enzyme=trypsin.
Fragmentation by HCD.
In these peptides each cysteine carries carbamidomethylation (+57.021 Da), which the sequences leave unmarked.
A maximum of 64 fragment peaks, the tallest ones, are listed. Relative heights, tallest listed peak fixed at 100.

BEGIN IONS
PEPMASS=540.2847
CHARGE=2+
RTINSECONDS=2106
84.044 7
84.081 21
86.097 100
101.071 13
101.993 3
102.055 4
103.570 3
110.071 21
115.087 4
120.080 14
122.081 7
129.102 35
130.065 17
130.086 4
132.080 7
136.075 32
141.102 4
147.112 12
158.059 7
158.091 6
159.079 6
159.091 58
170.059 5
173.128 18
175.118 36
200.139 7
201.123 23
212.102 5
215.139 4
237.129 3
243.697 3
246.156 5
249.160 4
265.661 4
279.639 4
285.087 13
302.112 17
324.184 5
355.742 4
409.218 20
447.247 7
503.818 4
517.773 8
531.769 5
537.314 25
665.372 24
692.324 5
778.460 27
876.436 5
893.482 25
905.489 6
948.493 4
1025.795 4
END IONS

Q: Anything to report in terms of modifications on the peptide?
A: Nope.

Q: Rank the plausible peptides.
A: {"WDIQKYAR": "secure, 99%"}

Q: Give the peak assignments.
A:
86.097,imm. L/I
159.091,imm. W
175.118,y1
136.075,imm. Y
778.460,y6
893.482,y7
537.314,y4
665.372,y5
84.081,imm. K-NH3
409.218,y3
302.112,b2
101.071,imm. Q
84.044,imm. Q-NH3
447.247,y7 2+
158.091,y1-NH3
246.156,y2
531.769,prec-NH3 2+

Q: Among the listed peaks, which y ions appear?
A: y1, y2, y3, y4, y5, y6 and y7.

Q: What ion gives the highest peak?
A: What appears at m/z 86.097 is imm. L/I, namely the immonium ion of leucine or isoleucine.

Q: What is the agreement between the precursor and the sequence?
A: Error in ppm: -1.0 (calculated m/z 540.2853).